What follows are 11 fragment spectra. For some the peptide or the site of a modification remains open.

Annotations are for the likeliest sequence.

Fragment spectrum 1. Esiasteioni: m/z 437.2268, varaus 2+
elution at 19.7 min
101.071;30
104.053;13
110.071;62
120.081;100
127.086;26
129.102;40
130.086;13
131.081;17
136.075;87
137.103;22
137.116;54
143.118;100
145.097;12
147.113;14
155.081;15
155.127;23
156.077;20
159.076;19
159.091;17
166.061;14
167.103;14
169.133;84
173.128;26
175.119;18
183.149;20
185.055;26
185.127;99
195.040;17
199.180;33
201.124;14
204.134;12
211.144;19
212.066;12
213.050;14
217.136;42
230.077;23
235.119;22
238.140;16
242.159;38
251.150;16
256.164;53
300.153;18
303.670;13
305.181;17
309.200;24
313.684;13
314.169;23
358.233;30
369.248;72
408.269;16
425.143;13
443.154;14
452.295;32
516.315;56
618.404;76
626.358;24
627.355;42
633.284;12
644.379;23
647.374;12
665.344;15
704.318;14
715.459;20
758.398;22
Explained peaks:
185.127	y1 +R[Label:13C(6)15N(4)]
256.164	y2 +A
369.248	y3 +L
516.315	y4 +F
644.379	y5 +Q
230.077	b2 +DN
212.066	b2-H2O
213.050	b2-NH3
101.071	imm Q
120.081	imm F
Peptide: DNQFLAR[Label:13C(6)15N(4)] (almost certain, 99%)
Chemical formula: C31[13C]6H58N8[15N]4O12
Monoisotopic mass: 872.4380 Da
Mass error: +1.2 ppm

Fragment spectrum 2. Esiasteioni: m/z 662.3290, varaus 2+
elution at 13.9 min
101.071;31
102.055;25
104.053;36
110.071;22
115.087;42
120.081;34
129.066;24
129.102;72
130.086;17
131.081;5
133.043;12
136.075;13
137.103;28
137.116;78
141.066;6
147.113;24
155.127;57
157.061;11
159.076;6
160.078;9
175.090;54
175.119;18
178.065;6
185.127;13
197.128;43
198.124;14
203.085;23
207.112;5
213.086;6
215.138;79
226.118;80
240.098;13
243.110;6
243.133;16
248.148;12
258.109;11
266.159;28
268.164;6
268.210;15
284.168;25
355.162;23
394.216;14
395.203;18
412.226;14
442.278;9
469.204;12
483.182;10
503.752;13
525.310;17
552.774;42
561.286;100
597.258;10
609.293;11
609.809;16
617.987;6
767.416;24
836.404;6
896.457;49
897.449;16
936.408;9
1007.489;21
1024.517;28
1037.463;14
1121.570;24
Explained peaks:
155.127	y1 +K[Label:13C(6)15N(2)]
284.168	y2 +E
412.226	y3 +Q
525.310	y4 +L
767.416	y6 +NQ
896.457	y7 +E
1024.517	y8 +Q
1121.570	y9 +P
561.286	y9²⁺
203.085	b2 +MA
137.116	y1-H2O
266.159	y2-H2O
394.216	y3-H2O
395.203	y3-NH3
1007.489	y8-NH3
503.752	y8-H2O²⁺
552.774	y9-NH3²⁺
175.090	a2
355.162	int(PQE)
469.204	int(PQEN)
597.258	int(PQENQ)
101.071	imm Q
102.055	imm E
104.053	imm M
Peptide: MAPQENQLQEK[Label:13C(6)15N(2)] (almost certain, 99%)
Chemical formula: C48[13C]6H90N14[15N]2O20S
Monoisotopic mass: 1322.6380 Da
Mass error: +4.1 ppm

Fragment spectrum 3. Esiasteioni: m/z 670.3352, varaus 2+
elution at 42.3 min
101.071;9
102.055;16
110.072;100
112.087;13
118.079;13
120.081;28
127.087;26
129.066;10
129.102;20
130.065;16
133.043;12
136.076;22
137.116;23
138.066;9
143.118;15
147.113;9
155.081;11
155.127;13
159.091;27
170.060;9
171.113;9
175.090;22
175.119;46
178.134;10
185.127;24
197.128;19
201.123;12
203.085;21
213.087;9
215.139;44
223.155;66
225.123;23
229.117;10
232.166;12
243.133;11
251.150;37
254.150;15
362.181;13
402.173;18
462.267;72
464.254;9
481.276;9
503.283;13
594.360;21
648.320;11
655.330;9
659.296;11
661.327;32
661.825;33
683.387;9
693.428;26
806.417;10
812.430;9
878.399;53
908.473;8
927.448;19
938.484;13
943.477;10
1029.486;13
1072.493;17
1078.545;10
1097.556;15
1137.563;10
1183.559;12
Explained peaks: nothing assigned
Peptide: no reliable match

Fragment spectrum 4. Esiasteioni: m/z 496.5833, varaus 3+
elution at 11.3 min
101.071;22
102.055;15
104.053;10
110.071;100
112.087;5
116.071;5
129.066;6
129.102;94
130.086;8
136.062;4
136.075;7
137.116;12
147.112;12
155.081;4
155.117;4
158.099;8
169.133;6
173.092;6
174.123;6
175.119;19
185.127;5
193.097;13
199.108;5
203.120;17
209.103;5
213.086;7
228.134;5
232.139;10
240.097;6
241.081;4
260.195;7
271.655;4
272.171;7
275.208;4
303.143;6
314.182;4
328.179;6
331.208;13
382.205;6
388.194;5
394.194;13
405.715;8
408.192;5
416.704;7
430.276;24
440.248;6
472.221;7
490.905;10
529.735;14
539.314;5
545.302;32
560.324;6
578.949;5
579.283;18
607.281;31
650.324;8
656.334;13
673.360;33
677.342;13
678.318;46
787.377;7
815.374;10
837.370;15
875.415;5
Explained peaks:
175.119	y1 +R
232.139	y2 +G
331.208	y3 +V
430.276	y4 +V
545.302	y5 +D
673.360	y6 +Q
405.715	y7²⁺ +H
607.281	b4
678.318	b5 +A
815.374	b6 +H
408.192	b6²⁺
472.221	b7²⁺ +Q
529.735	b8²⁺ +D
314.182	y3-NH3
656.334	y6-NH3
328.179	y6-H2O²⁺
303.143	b2-NH3
579.283	a4
650.324	a5
787.377	a6
490.905	p-NH3³⁺
209.103	int(AH)
101.071	imm Q
110.071	imm H
112.087	imm R-NH3
136.075	imm Y
Peptide: YRTE[Carbamidomethyl]AHQDVVGR (about even, 55%) / [Carbamidomethyl]-YRTEAHQDVVGR (less likely, 15%) / something else (less likely, 30%)
Localization is not certain.

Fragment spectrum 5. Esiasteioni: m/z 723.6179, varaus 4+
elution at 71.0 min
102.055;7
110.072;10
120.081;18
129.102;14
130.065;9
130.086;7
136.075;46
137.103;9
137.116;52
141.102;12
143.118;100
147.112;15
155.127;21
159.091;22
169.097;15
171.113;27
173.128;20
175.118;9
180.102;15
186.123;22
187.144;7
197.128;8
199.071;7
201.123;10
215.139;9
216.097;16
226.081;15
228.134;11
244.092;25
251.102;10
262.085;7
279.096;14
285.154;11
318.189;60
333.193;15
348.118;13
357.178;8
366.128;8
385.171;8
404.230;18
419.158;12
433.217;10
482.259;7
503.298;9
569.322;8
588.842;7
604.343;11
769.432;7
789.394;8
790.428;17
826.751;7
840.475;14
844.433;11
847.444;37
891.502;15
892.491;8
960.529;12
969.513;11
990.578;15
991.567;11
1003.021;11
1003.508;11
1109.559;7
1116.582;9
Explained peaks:
155.127	y1 +K[Label:13C(6)15N(2)]
318.189	y2 +Y
433.217	y3 +D
569.322	y4 +K[Label:13C(6)15N(2)]
769.432	y6 +SI
840.475	y7 +A
969.513	y8 +E
1116.582	y9 +F
790.428	y13²⁺
1003.021	y16²⁺ +C[Carbamidomethyl]QH
1109.559	y18²⁺ +NV
826.751	y20³⁺ +LM[Oxidation]
171.113	b2 +GL
285.154	b3 +N
137.116	y1-H2O
333.193	y5-NH3²⁺
143.118	a2
173.128	int(SI-CO)
201.123	int(SI)
216.097	int(NE-CO)
226.081	int(NE-H2O)
228.134	int(LN)
244.092	int(NE)
251.102	int(DY-CO)
262.085	int(M[Oxidation]N)
279.096	int(DY)
102.055	imm E
110.072	imm H
120.081	imm F
136.075	imm Y
Peptide: GLNELM[Oxidation]NVC[Carbamidomethyl]QHVLDK[Label:13C(6)15N(2)]FEASIK[Label:13C(6)15N(2)]DYK[Label:13C(6)15N(2)] (almost certain, 99%)
Chemical formula: C107[13C]18H199N27[15N]6O40S2
Monoisotopic mass: 2890.4419 Da
Mass error: +0.2 ppm

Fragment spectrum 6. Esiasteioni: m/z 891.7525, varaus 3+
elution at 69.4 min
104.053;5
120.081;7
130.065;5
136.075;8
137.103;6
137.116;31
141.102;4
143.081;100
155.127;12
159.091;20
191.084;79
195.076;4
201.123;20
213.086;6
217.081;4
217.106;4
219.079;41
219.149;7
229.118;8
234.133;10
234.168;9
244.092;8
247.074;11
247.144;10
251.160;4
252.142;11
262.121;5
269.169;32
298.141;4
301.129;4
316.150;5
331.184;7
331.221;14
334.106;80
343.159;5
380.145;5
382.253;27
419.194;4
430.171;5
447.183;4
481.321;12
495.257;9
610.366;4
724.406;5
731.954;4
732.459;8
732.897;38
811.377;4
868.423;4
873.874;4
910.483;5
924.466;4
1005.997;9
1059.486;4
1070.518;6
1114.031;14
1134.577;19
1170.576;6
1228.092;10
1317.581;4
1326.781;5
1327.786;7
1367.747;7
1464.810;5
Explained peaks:
155.127	y1 +K[Label:13C(6)15N(2)]
269.169	y2 +N
382.253	y3 +L
481.321	y4 +V
610.366	y5 +E
724.406	y6 +N
910.483	y7 +W
811.377	y13²⁺
924.466	y15²⁺ +II
1005.997	y16²⁺ +Y
1070.518	y17²⁺ +E
1114.031	y18²⁺ +S
1170.576	y19²⁺ +L
1228.092	y20²⁺ +D
219.079	b2 +SM
334.106	b3 +D
137.116	y1-H2O
251.160	y2-H2O
252.142	y2-NH3
873.874	b15-NH3²⁺
191.084	a2
201.123	int(LS)
217.081	int(SE)
229.118	int(DL)
244.092	int(NE)
247.074	int(MD)
298.141	int(DLS-H2O)
301.129	int(WN)
316.150	int(DLS)
343.159	int(NEV)
380.145	int(SEY)
430.171	int(EWN)
104.053	imm M
136.075	imm Y
159.091	imm W
Peptide: SMDLSEYIIR[Label:13C(6)15N(4)]GDDEEWNEVLNK[Label:13C(6)15N(2)] (almost certain, 99%)
Chemical formula: C102[13C]12H175N23[15N]6O42S
Monoisotopic mass: 2672.2395 Da
Mass error: -1.4 ppm

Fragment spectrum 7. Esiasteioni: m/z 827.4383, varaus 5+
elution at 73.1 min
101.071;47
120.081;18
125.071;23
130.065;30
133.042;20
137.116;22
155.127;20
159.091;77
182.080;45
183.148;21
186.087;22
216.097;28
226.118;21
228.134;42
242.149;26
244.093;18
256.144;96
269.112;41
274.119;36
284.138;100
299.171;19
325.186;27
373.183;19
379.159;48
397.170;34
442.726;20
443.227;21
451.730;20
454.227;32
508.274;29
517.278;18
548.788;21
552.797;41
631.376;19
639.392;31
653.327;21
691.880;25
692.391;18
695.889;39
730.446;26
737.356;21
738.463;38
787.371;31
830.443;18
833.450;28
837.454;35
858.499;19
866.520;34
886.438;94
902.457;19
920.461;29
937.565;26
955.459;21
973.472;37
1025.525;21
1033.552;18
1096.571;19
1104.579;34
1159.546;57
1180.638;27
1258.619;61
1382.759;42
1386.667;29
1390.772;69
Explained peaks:
155.127	y1 +K[Label:13C(6)15N(2)]
639.392	y6
738.463	y7 +V
866.520	y8 +Q
937.565	y9 +A
1180.638	y11 +NE
1390.772	y13 +PL
695.889	y13²⁺
837.454	y15²⁺ +PW
920.461	b10
1033.552	b11 +L
517.278	b11²⁺
1104.579	b12 +A
552.797	b12²⁺
830.443	b17²⁺
137.116	y1-H2O
902.457	b10-H2O
451.730	b10-H2O²⁺
508.274	b11-H2O²⁺
186.087	int(GAG)
299.171	int(LGQ)
325.186	int(PLN)
443.227	int(LQSN)
454.227	int(PLNE)
653.327	int(PLNEAQ)
737.356	int(PWPLNE)
101.071	imm Q
133.042	imm C(cam)
159.091	imm W
Peptide: K[Label:13C(6)15N(2)]GAGNPQASTLALQSNITQC[Carbamidomethyl]LLGQPWPLNEAQVQASVVK[Label:13C(6)15N(2)] (highly likely, 90%)
Chemical formula: C167[13C]12H294N48[15N]4O57S
Monoisotopic mass: 4132.1710 Da
Mass error: -3.8 ppm

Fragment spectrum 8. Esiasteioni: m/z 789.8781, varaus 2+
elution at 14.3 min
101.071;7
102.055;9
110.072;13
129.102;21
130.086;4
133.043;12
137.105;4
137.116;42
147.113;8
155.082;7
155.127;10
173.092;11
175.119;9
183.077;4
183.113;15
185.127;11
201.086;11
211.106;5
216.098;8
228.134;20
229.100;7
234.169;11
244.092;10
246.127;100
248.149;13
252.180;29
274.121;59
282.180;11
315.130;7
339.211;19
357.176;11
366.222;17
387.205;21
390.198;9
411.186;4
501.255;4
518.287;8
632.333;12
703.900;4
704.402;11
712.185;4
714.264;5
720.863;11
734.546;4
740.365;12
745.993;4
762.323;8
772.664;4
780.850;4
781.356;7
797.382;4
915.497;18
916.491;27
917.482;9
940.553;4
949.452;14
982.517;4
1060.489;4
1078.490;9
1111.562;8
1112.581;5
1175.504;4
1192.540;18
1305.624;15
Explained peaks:
147.113	y1 +K
390.198	y3 +NE
518.287	y4 +K
632.333	y5 +N
949.452	y8 +TTN[Deamidated]
1078.490	y9 +E
1192.540	y10 +N
1305.624	y11 +L
274.121	b2 +C[Carbamidomethyl]L
387.205	b3 +L
501.255	b4 +N
129.102	y1-H2O
130.086	y1-NH3
1060.489	y9-H2O
1175.504	y10-NH3
133.043	a1
246.127	a2
781.356	p-NH3²⁺
357.176	int(LNE)
102.055	imm E
Peptide: C[Carbamidomethyl]LLNETTN[Deamidated]NKNEK (highly likely, 90%)
Chemical formula: C63H107N19O26S
Monoisotopic mass: 1577.7355 Da
Mass error: +3.9 ppm

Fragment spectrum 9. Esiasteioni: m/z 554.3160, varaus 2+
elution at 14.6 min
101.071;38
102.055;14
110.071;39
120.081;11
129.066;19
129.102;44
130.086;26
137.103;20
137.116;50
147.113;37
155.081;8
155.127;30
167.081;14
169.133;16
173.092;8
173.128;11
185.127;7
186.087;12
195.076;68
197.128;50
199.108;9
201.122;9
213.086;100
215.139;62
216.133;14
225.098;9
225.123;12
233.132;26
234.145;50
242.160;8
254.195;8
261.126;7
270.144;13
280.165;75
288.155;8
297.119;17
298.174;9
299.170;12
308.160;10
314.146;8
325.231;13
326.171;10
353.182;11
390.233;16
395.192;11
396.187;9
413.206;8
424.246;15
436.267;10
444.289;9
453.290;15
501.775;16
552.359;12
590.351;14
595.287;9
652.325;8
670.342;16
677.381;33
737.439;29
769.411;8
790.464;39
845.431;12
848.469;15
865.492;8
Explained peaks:
155.127	y1 +K[Label:13C(6)15N(2)]
254.195	y2 +V
325.231	y3 +A
453.290	y4 +Q
552.359	y5 +V
737.439	y7 +GQ
865.492	y8 +Q
137.116	y1-H2O
436.267	y4-NH3
848.469	y8-NH3
225.123	b2-H2O
353.182	b3-H2O
102.055	a1
215.139	a2
101.071	imm Q
Peptide: EIQGQVQAVK[Label:13C(6)15N(2)] (almost certain, 99%)
Chemical formula: C41[13C]6H82N12[15N]2O16
Monoisotopic mass: 1106.6175 Da
Mass error: -0.1 ppm

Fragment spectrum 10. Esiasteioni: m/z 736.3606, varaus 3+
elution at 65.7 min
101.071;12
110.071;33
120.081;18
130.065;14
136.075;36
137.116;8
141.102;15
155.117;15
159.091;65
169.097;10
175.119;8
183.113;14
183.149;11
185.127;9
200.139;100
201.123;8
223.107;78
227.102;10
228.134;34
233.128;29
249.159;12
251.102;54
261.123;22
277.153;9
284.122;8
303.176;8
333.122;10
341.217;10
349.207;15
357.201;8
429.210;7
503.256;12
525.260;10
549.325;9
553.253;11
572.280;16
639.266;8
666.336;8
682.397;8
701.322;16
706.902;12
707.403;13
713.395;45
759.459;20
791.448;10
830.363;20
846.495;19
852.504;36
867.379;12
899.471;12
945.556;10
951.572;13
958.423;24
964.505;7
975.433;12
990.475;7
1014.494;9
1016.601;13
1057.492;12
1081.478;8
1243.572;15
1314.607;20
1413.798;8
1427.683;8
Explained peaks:
185.127	y1 +R[Label:13C(6)15N(4)]
572.280	y4 +WNS
701.322	y5 +E
830.363	y6 +E
958.423	y7 +Q
1057.492	y8 +V
1243.572	y9 +W
1314.607	y10 +A
1427.683	y11 +L
990.475	y16²⁺
228.134	b2 +NI
341.217	b3 +L
964.505	b9
200.139	a2
101.071	imm Q
110.071	imm H
159.091	imm W
Peptide: NILMGNHLAWVQEEWNSR[Label:13C(6)15N(4)] (almost certain, 99%)
Chemical formula: C91[13C]6H145N25[15N]4O28S
Monoisotopic mass: 2206.0617 Da
Mass error: -0.8 ppm

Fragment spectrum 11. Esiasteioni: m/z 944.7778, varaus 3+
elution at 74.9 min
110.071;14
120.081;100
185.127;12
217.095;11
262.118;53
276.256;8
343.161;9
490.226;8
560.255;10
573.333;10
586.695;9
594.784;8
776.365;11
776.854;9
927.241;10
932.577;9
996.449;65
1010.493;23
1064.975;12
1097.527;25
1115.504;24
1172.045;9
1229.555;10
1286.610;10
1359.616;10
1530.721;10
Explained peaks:
1010.493	y8
1097.527	y9 +S
1359.616	y11 +FD
996.449	y17²⁺
1064.975	y18²⁺ +H
1115.504	y19²⁺ +T
1172.045	y20²⁺ +L
1229.555	y21²⁺ +D
262.118	b2 +FN
490.226	b4 +LD
594.784	b10²⁺
343.161	int(NLD)
110.071	imm H
120.081	imm F
Peptide: FNLDLTHPVEDGIFDSGNFEQFLR + a sodium ion in place of a proton (+21.982 Da) (site open) (about even, 40%) / something else (about even, 60%)

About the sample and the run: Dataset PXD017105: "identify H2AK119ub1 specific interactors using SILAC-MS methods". Organism(s): Homo sapiens. The sample: strain: HEK293T; material: nuclear extract pull-down; extract: mononucleosome pull-down, in-gel digest; bait: H2AK119ub1 mononucleosome and unmodified H2A mononucleosome mixed. For digestion, trypsin was used. Setup: Q Exactive, HCD.